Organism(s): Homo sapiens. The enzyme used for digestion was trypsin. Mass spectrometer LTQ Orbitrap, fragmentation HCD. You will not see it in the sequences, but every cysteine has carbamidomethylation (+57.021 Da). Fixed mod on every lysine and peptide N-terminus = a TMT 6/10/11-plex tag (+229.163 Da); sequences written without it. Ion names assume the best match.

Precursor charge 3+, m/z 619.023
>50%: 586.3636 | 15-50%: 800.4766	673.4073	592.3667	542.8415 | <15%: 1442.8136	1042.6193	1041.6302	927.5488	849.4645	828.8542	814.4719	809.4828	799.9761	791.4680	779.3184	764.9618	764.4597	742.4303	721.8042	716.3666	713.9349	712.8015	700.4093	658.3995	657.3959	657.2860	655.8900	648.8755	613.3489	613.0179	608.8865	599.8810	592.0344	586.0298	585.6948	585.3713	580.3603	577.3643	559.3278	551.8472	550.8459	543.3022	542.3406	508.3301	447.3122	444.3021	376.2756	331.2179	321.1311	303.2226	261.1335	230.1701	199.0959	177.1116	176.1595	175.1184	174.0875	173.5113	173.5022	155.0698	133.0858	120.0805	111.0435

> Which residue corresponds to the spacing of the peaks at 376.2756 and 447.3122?
The interval measures 71.0366 and matches alanine (A), residue mass 71.0371.

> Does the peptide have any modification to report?
Yes, the peptide is modified: phosphorylation on S6.

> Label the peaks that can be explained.
y1 +K (376.2756), y2 +A (447.3122), y4 +PE (673.4073), y7 2+ +VKS[Phospho] (648.8755), b1 +T (331.2179), b2 +L (444.3021), b3 +D (559.3278), b4 +V (658.3995), b5 2+ +K (508.3301), y5-H3PO4 (742.4303), y7-H3PO4 2+ (599.8810), y8-H3PO4 2+ (657.3959), y9-H3PO4 2+ (713.9349), b6-H3PO4 2+ (542.8415), b8-H3PO4 2+ (655.8900), a1 (303.2226), parent-H3PO4 3+ (586.3636), parent-H2O 3+ (613.0179), parent-NH3 3+ (613.3489), whole tag (230.1701)

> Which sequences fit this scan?
TLDVKS[Phospho]PEAK
Estimated confidence: almost certain, 99%

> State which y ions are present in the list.
y1, y2, y4 and y7.

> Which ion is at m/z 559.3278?
Peak at m/z 559.3278, assigned b3: the first 3 residues (TLD), charge 1+.

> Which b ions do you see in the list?
b1, b2, b3, b4 and b5.

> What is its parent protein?
Neurofilament heavy polypeptide (NEFH, P12036), residues 758 to 767.